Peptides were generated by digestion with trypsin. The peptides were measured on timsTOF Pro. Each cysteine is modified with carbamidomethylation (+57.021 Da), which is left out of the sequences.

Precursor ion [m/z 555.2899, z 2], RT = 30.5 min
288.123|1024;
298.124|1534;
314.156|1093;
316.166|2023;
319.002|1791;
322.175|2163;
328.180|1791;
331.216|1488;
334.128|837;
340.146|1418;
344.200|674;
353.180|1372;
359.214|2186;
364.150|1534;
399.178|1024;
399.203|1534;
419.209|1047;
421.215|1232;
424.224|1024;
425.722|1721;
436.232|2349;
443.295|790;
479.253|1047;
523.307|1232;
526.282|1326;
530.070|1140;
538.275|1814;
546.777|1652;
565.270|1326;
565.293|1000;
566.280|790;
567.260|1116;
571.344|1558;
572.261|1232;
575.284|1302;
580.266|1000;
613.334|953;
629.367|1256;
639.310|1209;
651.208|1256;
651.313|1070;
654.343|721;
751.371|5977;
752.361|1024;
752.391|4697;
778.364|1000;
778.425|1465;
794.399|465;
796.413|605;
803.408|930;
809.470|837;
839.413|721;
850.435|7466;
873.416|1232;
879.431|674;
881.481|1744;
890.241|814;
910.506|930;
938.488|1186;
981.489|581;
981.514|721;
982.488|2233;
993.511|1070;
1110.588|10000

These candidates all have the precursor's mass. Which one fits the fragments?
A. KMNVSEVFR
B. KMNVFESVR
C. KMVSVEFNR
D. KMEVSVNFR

C, sequence KMVSVEFNR. Matched fragment ions of the b and y series: 3 for A, 3 for B, 7 for C and 5 for D.

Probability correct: 99%
Interpreted peaks:
  436.232 y3
  565.270 y4
  751.371 y6
  850.435 y7
  425.722 y7++
  981.489 y8
  359.214 b3
  419.209 y3-NH3
  803.408 b7-H2O
  331.216 a3
  546.777 prec-NH3++